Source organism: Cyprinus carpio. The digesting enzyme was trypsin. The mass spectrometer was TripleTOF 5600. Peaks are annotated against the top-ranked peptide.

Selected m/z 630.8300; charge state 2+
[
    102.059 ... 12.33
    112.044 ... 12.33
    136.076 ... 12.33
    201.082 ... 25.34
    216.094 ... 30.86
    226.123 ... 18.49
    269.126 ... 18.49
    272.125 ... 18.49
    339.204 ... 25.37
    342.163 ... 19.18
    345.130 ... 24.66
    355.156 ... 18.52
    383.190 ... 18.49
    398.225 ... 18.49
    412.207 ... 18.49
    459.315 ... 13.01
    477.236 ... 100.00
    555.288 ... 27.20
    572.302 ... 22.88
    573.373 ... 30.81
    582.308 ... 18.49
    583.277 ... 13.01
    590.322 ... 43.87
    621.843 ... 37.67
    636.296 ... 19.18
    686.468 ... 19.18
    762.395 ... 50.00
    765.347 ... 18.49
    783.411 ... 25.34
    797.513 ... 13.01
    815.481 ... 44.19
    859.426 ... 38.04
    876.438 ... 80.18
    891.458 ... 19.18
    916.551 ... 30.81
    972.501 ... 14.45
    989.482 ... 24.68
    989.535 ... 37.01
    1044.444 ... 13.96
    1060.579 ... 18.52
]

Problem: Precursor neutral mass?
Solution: 1259.645 Da, where the mass equals 2 times (m/z − 1.00728).

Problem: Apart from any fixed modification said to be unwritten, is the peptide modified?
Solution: No modification to report.

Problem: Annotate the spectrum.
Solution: 272.13 (b3), 477.24 (y4), 572.30 (y5-H2O), 583.28 (b6-NH3), 590.32 (y5), 762.40 (y7), 859.43 (y8-NH3), 876.44 (y8), 972.50 (y9-NH3), 989.54 (y9), 1060.58 (y10)

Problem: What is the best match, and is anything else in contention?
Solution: EAALNTALSENK [90%]

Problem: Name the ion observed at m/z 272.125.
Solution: Peak m/z 272.125 -> b3: the first 3 residues (EAA), charge 1+.